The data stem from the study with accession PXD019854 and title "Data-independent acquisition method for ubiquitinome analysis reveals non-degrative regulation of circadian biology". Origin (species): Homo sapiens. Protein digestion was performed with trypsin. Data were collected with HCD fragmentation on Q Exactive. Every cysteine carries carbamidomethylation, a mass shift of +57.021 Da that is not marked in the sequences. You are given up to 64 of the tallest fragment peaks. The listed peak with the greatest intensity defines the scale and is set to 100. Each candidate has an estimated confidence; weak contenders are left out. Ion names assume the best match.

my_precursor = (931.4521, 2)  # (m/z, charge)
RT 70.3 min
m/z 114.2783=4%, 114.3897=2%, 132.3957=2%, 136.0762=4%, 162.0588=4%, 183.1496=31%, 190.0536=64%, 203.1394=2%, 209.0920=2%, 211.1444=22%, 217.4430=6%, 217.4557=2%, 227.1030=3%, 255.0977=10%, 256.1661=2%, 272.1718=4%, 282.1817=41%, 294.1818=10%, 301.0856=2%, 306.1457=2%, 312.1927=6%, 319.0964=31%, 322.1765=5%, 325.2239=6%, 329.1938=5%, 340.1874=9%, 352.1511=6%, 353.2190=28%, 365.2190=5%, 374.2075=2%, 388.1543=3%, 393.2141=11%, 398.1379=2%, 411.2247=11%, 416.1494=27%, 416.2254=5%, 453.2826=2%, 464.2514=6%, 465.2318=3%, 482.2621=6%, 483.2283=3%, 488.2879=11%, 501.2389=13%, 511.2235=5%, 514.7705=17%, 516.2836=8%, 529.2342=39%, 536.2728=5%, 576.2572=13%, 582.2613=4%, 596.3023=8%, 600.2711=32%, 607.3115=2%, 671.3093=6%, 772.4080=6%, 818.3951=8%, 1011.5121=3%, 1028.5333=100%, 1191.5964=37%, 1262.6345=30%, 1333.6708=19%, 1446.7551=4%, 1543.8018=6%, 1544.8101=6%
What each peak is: 272.17 is y2, 329.19 is y3, 416.23 is y4, 576.26 is y5, 818.40 is y6, 1028.53 is y8, 514.77 is y8^2, 1191.60 is y9, 596.30 is y9^2, 1262.63 is y10, 1333.67 is y11, 1446.76 is y12, 1543.80 is y13, 772.41 is y13^2, 190.05 is b1, 319.10 is b2, 416.15 is b3, 529.23 is b4, 600.27 is b5, 671.31 is b6, 1011.51 is y8-NH3, 255.10 is b2-CH4SO, 301.09 is b2-H2O, 352.15 is b3-CH4SO, 398.14 is b3-H2O, 465.23 is b4-CH4SO, 511.22 is b4-H2O, 536.27 is b5-CH4SO, 582.26 is b5-H2O, 607.31 is b6-CH4SO, 162.06 is a1, 388.15 is a3, 501.24 is a4, 183.15 is internal PL-CO, 209.09 is internal EP-H2O, 211.14 is internal PL, 227.10 is internal EP, 256.17 is internal LAA, 282.18 is internal PLA, 306.15 is internal AAY, 322.18 is internal EPL-H2O, 340.19 is internal EPL, 353.22 is internal PLAA, 374.21 is internal YPL, 411.22 is internal EPLA, 453.28 is internal PLK(+114.04), 516.28 is internal PLAAY, 136.08 is immonium Y, 1544.81 is y13 M+1
Ranked matches:
  (+42.01)-M(+15.99)EPLAAYPLK(+114.04)CSGPR (99%)
Modified residues: acetylation on the N-terminus, oxidation on M1 and a diglycine remnant of ubiquitin on K10; Formula: C80H128N22O25S2; Calculated monoisotopic mass: 1860.8862 Da; Matched intensity: 90%; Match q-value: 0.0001; Neutral mass: 1860.890 Da